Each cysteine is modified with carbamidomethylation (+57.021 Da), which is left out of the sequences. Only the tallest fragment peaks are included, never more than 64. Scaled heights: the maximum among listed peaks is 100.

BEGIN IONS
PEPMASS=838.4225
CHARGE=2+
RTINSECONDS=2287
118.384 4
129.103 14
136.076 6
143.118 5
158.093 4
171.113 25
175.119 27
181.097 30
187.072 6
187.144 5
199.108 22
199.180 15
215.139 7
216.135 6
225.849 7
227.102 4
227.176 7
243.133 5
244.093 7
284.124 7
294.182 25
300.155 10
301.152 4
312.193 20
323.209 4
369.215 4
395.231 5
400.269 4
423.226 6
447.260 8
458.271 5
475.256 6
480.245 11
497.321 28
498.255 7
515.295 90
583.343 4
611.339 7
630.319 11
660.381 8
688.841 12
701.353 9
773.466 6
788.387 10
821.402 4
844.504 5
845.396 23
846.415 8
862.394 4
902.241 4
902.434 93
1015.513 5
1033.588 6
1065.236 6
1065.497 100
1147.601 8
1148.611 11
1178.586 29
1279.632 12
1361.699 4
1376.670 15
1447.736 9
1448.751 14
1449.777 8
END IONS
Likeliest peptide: IGEPTLYGGSADGPSVR (99%)
Formula: C72H114N20O26; Calculated mass: 1674.8213 Da; Precursor mass error: +5.4 ppm; Intensity explained: 74%; Backbone bonds with an ion: 13 of 16; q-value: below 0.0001
Fragment assignments:
m/z 136.08: Imm-Y
m/z 143.12: a2
m/z 158.09: y1-NH3
m/z 171.11: b2
m/z 175.12: y1
m/z 181.10: int. PT-H2O
m/z 187.07: int. GE
m/z 187.14: int. TL-CO
m/z 199.11: int. PT
m/z 215.14: int. TL
m/z 227.10: int. EP
m/z 244.09: int. ADG
m/z 284.12: int. GEP
m/z 294.18: int. PTL-H2O
m/z 300.16: b3
m/z 312.19: int. PTL
m/z 458.27: y4
m/z 475.26: int. PTLY
m/z 480.25: b5-H2O
m/z 498.26: b5
m/z 515.30: y5
m/z 583.34: a6
m/z 611.34: b6
m/z 630.32: y6
m/z 688.84: y14(2+)
m/z 701.35: y7
m/z 788.39: y8
m/z 845.40: y9
m/z 902.43: y10
m/z 1065.50: y11
m/z 1178.59: y12
m/z 1279.63: y13
m/z 1376.67: y14
Probable co-eluting peptide: ILSGGVDSTALYPPKR (2+), giving b2 227.18, y3 400.27, y4 497.32, y5 660.38, y6 773.47, y7 844.50

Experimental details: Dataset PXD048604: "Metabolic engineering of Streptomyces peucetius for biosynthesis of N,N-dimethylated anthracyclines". The material is from Streptomyces peucetius subsp. caesius. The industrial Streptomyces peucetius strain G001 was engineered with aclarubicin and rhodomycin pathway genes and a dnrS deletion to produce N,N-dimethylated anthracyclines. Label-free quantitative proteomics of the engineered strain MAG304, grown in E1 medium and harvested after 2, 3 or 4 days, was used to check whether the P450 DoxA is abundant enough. Cleavage enzyme: trypsin. Peptides were fragmented with HCD and the spectra were recorded on Q Exactive HF.